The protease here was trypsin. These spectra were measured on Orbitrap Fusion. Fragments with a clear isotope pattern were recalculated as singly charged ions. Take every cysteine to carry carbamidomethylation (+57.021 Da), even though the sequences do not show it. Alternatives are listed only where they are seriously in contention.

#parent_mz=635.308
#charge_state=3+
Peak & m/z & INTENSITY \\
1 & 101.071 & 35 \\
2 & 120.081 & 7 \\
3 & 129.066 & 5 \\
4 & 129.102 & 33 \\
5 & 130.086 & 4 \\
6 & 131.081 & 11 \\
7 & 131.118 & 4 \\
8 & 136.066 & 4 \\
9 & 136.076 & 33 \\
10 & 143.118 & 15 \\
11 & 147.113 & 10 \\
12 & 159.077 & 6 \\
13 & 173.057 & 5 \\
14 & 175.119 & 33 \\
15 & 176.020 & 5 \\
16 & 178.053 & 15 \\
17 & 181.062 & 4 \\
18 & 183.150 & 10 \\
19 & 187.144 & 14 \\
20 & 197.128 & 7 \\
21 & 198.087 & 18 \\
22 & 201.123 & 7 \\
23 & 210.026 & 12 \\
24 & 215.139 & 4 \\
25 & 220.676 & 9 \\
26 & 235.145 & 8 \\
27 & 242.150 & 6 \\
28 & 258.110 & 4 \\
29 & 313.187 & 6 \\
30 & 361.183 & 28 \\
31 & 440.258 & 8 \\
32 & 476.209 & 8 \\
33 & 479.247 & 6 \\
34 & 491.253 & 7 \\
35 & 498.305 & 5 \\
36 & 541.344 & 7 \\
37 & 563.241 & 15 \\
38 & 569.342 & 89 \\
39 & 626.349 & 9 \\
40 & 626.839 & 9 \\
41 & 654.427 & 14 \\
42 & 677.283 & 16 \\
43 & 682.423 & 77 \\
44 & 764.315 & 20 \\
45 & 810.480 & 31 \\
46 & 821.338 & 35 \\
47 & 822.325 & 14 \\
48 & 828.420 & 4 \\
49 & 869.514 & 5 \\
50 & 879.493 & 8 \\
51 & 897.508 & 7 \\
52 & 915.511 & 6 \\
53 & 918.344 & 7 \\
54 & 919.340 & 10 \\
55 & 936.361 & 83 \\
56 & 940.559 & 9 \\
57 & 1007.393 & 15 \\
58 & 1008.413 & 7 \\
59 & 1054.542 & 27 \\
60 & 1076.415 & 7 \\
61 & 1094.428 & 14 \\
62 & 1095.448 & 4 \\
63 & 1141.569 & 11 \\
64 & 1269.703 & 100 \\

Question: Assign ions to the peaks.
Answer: 175.119 -> y1; 361.183 -> y3; 476.209 -> y4; 563.241 -> y5; 677.283 -> y6; 764.315 -> y7; 821.338 -> y8; 936.361 -> y9; 1007.393 -> y10; 1094.428 -> y11; 498.305 -> b4; 569.342 -> b5; 682.423 -> b6; 810.480 -> b7; 897.508 -> b8; 918.344 -> y9-H2O; 919.340 -> y9-NH3; 1076.415 -> y11-H2O; 879.493 -> b8-H2O; 440.258 -> b8-H2O^2+; 541.344 -> a5; 654.427 -> a6; 869.514 -> a8; 131.081 -> internal-SA-CO; 159.077 -> internal-SA; 173.057 -> internal-N[Deamidated]G; 242.150 -> internal-LQ; 313.187 -> internal-ALQ; 101.071 -> immonium Q

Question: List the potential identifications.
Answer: IRDLALQSAN[Deamidated]GSNSDADR
Conf.: 98%
Other possibilities: none

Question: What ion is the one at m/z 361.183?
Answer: Peak m/z 361.183 -> y3: the last 3 residues (ADR), charge 1+.

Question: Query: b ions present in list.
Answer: b4, b5, b6, b7 and b8.

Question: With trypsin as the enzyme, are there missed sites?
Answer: missed=1; after R2.

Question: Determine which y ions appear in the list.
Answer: y1, y3, y4, y5, y6, y7, y8, y9, y10 and y11.